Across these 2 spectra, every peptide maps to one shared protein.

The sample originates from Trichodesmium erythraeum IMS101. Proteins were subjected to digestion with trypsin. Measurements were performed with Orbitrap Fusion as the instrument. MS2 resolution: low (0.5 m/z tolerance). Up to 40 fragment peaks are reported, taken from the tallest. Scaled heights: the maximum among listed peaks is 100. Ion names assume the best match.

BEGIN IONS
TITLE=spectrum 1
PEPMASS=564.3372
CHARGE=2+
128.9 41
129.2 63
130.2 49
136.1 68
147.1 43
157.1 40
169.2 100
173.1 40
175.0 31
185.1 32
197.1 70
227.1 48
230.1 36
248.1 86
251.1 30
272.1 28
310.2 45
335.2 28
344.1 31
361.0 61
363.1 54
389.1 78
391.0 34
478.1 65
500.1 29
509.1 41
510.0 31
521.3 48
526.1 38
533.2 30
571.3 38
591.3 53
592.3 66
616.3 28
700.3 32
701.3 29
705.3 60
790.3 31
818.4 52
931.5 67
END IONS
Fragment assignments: y1 147.1, y2 248.1, y3 335.2, y5 521.3, y6 592.3, y7 705.3, y8 818.4, y9 931.5, b2 197.1, b3 310.2, a2 169.2
Interpretation: PVILLAGESTK
Confidence in the match: 99%

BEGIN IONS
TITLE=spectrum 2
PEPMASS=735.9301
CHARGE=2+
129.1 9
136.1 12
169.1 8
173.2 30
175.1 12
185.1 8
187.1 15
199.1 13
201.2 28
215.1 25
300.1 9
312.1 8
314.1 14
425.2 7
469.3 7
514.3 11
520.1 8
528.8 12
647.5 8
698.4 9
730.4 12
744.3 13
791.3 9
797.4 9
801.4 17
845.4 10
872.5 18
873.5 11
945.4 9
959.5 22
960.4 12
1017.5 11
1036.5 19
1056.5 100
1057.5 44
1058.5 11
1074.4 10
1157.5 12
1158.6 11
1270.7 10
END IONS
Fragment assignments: y1 175.1, y4 514.3, y6 744.3, y7 801.4, y8 872.5, y9 959.5, y10 1056.5, y10++ 528.8, y11 1157.5, y12 1270.7, b2 201.2, b3 314.1, a2 173.2, y8 13C 873.5, y9 13C 960.4, y10 13C 1057.5, y11 13C 1158.6
Interpretation: SILTPSAGTELILR
Confidence in the match: 99%

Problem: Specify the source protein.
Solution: Uncharacterized protein (Tery_1093, Q116W5).

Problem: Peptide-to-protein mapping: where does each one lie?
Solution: PVILLAGESTK (620-630), SILTPSAGTELILR (756-769).

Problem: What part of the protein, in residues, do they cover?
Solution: In residues: 25 of 1316, or 2%.